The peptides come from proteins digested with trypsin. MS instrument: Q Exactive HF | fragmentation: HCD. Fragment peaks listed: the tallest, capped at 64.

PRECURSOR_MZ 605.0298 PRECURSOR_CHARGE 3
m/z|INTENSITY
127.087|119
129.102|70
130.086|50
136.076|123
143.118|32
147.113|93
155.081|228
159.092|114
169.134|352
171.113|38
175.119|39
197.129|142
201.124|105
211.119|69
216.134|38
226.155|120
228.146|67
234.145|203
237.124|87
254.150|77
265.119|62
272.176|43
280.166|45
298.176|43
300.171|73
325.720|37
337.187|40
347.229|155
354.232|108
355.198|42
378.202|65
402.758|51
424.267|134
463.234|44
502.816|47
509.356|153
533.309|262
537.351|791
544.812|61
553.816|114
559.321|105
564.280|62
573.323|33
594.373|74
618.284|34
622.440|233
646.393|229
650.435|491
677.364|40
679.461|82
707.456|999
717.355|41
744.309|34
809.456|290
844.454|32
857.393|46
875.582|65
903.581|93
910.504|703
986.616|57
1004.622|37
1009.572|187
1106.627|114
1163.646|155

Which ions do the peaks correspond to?
internal-GP-CO = 127.087, y1-H2O = 129.102, y1-NH3 = 130.086, Y immonium = 136.076, internal-IG-CO = 143.118, y1 = 147.113, internal-GP = 155.081, W immonium = 159.092, internal-PV-CO = 169.134, internal-IG = 171.113, internal-PV = 197.129, internal-VT = 201.124, b2-NH3 = 211.119, y2-H2O = 216.134, b2 = 228.146, y2 = 234.145, internal-TY-CO = 237.124, internal-GPV = 254.150, internal-TY = 265.119, internal-LW-CO = 272.176, internal-PVT-H2O = 280.166, internal-PVT = 298.176, internal-LW = 300.171, b6²⁺ = 325.720, y3 = 347.229, b7²⁺ = 354.232, internal-GPVT = 355.198, internal-TYL = 378.202, b8²⁺ = 402.758, b4 = 424.267, internal-YLW = 463.234, b10²⁺ = 502.816, a5 = 509.356, y4 = 533.309, b5 = 537.351, y9-H2O²⁺ = 544.812, y9²⁺ = 553.816, internal-TYLW = 564.280, y10-H2O²⁺ = 573.323, a6 = 622.440, y5 = 646.393, b6 = 650.435, a7 = 679.461, b7 = 707.456, y6 = 809.456, a9 = 875.582, b9 = 903.581, y7 = 910.504, b10-H2O = 986.616, b10 = 1004.622, y8 = 1009.572, y9 = 1106.627, y10 = 1163.646

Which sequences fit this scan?
#1 ARPVLIGPVTYLWLSK - very high, 99%

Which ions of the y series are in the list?
y1, y2, y3, y4, y5, y6, y7, y8, y9 and y10.

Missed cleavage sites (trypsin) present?
None present.

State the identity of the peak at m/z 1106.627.
The peak at m/z 1106.627 is assigned to y9, which represents the last 9 residues (PVTYLWLSK), charge 1+.